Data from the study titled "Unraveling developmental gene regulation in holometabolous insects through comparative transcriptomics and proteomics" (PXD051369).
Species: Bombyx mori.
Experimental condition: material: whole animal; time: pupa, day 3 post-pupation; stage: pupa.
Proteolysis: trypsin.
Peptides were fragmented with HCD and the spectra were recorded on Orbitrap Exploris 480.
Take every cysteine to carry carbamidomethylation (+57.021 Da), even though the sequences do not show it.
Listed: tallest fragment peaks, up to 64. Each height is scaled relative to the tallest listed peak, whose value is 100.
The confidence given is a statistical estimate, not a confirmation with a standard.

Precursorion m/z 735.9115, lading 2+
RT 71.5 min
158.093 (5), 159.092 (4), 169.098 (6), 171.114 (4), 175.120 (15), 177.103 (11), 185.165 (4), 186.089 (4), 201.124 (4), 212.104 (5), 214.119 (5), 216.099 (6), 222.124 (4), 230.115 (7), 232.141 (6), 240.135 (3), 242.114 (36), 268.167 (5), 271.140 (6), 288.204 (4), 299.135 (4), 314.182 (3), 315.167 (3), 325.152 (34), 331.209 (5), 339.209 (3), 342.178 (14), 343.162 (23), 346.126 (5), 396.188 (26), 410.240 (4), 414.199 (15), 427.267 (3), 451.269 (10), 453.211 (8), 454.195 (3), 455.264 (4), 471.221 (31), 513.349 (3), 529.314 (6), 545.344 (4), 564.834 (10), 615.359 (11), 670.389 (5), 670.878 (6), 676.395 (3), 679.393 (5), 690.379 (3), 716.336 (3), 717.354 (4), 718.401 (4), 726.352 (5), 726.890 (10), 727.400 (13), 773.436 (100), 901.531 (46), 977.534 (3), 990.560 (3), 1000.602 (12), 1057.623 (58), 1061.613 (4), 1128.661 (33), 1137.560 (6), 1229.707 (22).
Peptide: (+42.01)-AQTAGVKPMTIVGR
Est. probability: 0.99
Monoisotopic mass: 1469.8024 Da
Bond coverage: 11 of 13
Order taken from the database: P8-M9, T10-I11
What each peak is:
- y1-17, 158.09
- y1, 175.12
- internal-QT-18, 212.10
- a2, 214.12
- internal-QT, 230.12
- y2, 232.14
- b2, 242.11
- y3-17, 314.18
- a3, 315.17
- b3-18, 325.15
- y3, 331.21
- b3, 343.16
- b4-18, 396.19
- b4, 414.20
- y4-17, 427.27
- y8^2+, 451.27
- b5-18, 453.21
- b5-17, 454.20
- b5, 471.22
- y10^2+, 529.31
- y5, 545.34
- y11^2+, 564.83
- y12^2+, 615.36
- y13-17^2+, 670.88
- y13^2+, 679.39
- p-17^2+, 727.40
- y7, 773.44
- y8, 901.53
- y9, 1000.60
- y10, 1057.62
- y11, 1128.66
- y12, 1229.71